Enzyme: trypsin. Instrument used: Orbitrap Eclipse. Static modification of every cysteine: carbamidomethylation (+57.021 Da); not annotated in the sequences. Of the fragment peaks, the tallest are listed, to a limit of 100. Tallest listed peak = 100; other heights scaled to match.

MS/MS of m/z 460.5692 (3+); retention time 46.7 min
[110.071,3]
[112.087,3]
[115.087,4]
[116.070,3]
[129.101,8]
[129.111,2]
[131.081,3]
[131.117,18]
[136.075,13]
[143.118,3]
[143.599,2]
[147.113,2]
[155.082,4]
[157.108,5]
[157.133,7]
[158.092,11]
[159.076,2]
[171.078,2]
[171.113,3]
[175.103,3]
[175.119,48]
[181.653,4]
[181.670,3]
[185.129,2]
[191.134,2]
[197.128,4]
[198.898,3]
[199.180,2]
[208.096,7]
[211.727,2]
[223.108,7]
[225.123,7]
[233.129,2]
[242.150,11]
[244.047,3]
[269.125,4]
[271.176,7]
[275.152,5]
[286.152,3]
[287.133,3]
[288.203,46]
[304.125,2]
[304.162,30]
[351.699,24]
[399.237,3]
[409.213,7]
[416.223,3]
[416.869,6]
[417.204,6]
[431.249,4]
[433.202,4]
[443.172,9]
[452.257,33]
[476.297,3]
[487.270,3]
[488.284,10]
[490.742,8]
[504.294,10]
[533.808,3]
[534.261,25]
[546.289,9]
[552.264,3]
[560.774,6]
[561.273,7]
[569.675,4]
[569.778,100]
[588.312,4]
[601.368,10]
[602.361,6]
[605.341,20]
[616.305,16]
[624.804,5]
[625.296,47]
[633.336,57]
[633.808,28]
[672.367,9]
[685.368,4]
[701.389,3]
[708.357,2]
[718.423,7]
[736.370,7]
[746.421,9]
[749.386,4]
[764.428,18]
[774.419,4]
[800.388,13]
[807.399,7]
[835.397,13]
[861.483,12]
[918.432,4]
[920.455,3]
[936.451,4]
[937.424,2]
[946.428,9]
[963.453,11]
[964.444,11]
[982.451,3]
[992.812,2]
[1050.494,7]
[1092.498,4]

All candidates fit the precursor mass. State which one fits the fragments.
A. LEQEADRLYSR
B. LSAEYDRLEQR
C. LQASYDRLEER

C = LQASYDRLEER. Matching the b and y ions to the spectrum gives 2 for A, 3 for B and 11 for C.

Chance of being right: 99%
Peak labels: 569.778 is y9++ | 175.119 is y1 | 625.296 is y10-NH3++ | 304.162 is y2 | 633.808 is y10++ | 534.261 is y8++ | 351.699 is y5++ | 800.388 is y6-NH3 | 136.075 is imm. Y | 963.453 is y7-NH3 | 158.092 is y1-NH3 | 242.150 is b2 | 546.289 is y4 | 490.742 is y7++ | 409.213 is y6++ | 225.123 is b2-NH3 | 561.273 is y9-H2O++ M+1 | 1050.494 is y8-NH3 | 560.774 is y9-H2O++ | 624.804 is y10-H2O++ | 157.108 is y1-H2O | 685.368 is y5-NH3 | 433.202 is y3 | 399.237 is RLE internal | 287.133 is y2-NH3 | 131.081 is AS-CO internal | 286.152 is y2-H2O | 112.087 is imm. R-NH3 | 159.076 is AS internal
Likely co-fragmented peptide: RYLAELR (2+), giving 288.203 is y2 | 488.284 is y4 | 504.294 is b4 | 601.368 is y5 | 633.336 is b5 | 746.421 is b6 | 764.428 is y6